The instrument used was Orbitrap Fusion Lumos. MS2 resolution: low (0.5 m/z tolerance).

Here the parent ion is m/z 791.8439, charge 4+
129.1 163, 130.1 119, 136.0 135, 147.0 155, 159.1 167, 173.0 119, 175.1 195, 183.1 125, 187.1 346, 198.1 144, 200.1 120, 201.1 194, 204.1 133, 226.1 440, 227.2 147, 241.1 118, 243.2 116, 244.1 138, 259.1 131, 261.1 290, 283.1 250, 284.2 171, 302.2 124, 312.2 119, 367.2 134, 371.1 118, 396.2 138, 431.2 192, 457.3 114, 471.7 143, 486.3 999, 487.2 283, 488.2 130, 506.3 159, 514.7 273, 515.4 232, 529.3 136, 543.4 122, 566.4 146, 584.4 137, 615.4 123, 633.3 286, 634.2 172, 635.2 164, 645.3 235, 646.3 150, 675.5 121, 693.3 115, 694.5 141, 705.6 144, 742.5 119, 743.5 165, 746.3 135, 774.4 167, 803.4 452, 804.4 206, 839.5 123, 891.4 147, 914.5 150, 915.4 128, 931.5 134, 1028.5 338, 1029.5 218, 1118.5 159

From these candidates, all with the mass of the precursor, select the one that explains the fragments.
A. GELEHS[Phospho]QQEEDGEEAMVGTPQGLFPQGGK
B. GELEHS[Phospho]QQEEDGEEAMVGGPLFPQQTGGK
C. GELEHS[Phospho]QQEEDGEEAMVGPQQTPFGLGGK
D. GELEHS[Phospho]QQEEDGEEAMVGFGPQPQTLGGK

The answer is A.

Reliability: good, 85%
Next best: GELEHSQQEEDGEEAMVGT[Phospho]PQGLFPQGGK - speculative, 15%
Ions assigned, taking the likeliest candidate: y5 486.3, y8 803.4, b2 187.1, y10 1028.5, y3 261.1, y6 633.3, y5 M+1 487.2, y10 M+1 1029.5, y8 M+1 804.4, b7++ 431.2, a2 159.1, y1-H2O 129.1, b9 1118.5, y1 147.0, y9-NH3 914.5, b8-H3PO4 or b16-H3PO4++ 891.4, b5 566.4, y3-NH3 or y5++ 244.1, y7 746.3, b6++ 367.2, y9 931.5, y2 204.1, b14++ 839.5